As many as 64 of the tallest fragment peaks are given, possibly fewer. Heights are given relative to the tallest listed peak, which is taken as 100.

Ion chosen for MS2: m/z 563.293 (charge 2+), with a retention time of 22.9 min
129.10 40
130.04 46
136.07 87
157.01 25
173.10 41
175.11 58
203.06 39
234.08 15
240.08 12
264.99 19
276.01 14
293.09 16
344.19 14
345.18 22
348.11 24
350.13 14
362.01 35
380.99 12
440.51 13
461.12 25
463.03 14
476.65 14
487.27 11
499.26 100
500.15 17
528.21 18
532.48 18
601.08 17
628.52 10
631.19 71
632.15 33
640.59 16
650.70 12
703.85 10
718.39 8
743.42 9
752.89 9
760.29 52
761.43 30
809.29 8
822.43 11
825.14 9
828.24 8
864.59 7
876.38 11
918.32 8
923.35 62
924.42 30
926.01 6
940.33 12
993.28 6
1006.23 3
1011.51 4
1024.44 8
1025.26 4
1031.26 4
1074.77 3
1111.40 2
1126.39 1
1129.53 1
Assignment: TTYEGLVQSK 0.99
Modified residues: none | Elemental formula: C49H80N12O18 | Calculated mass: 1124.5714 Da | Matched intensity: 46% | Residues the ladder does not order: G5-L6, S9-K10
Annotation: imm. Y 136.07 | a2 175.11 | b2 203.06 | y2 234.08 | b3-H2O 348.11 | y3 362.01 | y4 461.12 | y6 631.19 | y6 isotope 632.15 | y7 760.29 | y7 isotope 761.43 | y8 923.35 | y8 isotope 924.42 | y9 1024.44 | y9 isotope 1025.26

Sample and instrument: Source organism: Xenopus laevis. Sample details: material: egg extract; extract: biotinylated H3.3 N-terminal tail peptide pull-down, streptavidin beads. The digesting enzyme was trypsin. Tandem mass spectra were obtained on Orbitrap Fusion by means of HCD fragmentation. Fragment tolerance: 0.5 m/z.